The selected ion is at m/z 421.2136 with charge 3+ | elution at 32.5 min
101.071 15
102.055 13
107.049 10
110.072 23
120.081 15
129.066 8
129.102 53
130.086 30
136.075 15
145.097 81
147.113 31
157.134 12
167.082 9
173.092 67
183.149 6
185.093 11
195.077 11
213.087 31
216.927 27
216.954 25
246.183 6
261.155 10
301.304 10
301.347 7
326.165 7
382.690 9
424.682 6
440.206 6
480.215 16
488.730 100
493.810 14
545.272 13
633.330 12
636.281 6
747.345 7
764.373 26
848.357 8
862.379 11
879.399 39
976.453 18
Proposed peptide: TALPDMSRENK
How sure: near certain, 99%
Molecular formula: C51H88N16O19S
Monoisotopic mass: 1260.6132 Da
Precursor error: +4.5 ppm
Share of listed intensity explained: 71%
From protein: Cadherin-9 (Cdh9, P70407)
Location: 218-228
Protein's organism: Mus musculus
Observed mass: 1260.619 Da
Peak annotations:
101.071 15 unknown
102.055 13 Imm-E
107.049 10 unknown
110.072 23 unknown
120.081 15 unknown
129.066 8 unknown
129.102 53 y1-H2O
130.086 30 y1-NH3
136.075 15 unknown
145.097 81 a2
147.113 31 y1
157.134 12 unknown
167.082 9 unknown
173.092 67 b2
183.149 6 unknown
185.093 11 int(PD-CO)
195.077 11 unknown
213.087 31 int(PD)
216.927 27 unknown
216.954 25 unknown
246.183 6 unknown
261.155 10 y2
301.304 10 unknown
301.347 7 unknown
326.165 7 unknown
382.690 9 y6²⁺
424.682 6 unknown
440.206 6 y7²⁺
480.215 16 y8-NH3²⁺
488.730 100 y8²⁺
493.810 14 unknown
545.272 13 y9²⁺
633.330 12 y5
636.281 6 unknown
747.345 7 y6-NH3
764.373 26 y6
848.357 8 unknown
862.379 11 y7-NH3
879.399 39 y7
976.453 18 y8

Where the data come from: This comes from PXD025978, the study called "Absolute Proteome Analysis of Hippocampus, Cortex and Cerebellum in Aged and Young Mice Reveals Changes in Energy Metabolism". Source species: Mus musculus. Sample conditions: strain: C57BL/10J; extract: SDS lysate, MED FASP LysC and trypsin digest. Digestion enzyme: trypsin. The measurements used Q Exactive HF as the mass spectrometer and HCD for fragmentation.